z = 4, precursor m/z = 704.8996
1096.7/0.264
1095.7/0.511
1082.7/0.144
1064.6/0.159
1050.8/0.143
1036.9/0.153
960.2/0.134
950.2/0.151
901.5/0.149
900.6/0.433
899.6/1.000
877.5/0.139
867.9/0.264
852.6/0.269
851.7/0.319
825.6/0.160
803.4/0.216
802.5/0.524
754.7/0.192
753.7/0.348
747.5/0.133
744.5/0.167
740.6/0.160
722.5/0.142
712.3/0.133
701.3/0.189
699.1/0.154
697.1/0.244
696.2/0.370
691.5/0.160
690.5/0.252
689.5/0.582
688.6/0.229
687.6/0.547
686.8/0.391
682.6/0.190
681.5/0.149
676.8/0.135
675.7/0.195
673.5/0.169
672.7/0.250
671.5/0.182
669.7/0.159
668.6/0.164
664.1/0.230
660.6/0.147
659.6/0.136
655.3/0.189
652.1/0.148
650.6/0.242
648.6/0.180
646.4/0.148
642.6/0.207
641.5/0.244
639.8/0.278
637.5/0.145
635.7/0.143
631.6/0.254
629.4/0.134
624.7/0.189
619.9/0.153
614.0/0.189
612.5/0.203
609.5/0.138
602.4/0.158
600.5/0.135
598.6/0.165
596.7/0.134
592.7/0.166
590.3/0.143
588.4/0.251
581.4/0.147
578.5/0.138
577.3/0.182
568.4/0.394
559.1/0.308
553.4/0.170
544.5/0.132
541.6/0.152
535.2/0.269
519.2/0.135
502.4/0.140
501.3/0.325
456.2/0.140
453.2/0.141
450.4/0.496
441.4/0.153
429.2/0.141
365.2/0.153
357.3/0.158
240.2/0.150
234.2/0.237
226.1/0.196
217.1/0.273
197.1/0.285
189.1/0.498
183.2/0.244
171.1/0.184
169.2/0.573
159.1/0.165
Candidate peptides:
  SEPVSVQKGEPKEVVKPVPITSPAVSK | 99%
Modifications: none; Formula: C126H214N32O40; Mass error: -0.1 ppm; Matched intensity: 27%; Bond coverage: 8 of 26; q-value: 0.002; Protein match: PDZ and LIM domain protein 5 (Pdlim5, Q8CI51); Species: Mus musculus; Measured neutral mass: 2815.569 Da; Residues the ladder does not order: S1-E2, P3-K16, P17-V18, P23-V25, S26-K27
Interpreted peaks:
234.2  y2
501.3  y5
588.4  y6
689.5  y7
802.5  y8
899.6  y9
450.4  y9(2+)
1095.7  y11
217.1  b2
1064.6  b20(2+)
189.1  a2
502.4  y5+i
690.5  y7+i
803.4  y8+i
900.6  y9+i
1096.7  y11+i

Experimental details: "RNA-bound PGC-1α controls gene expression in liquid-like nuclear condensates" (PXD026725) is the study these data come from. The sample derives from Mus musculus. The study asks how the C-terminal domain of the transcriptional coactivator PGC-1α binds RNA and assembles protein complexes in muscle cells. Recombinant His-tagged PGC-1α CTD was used to pull down interacting proteins from C2C12 myotube nuclear extracts, with or without RNase treatment, against no-bait controls; TMT proteomics was also performed. Protein cleavage by trypsin. Fragment tolerance: 0.5 m/z.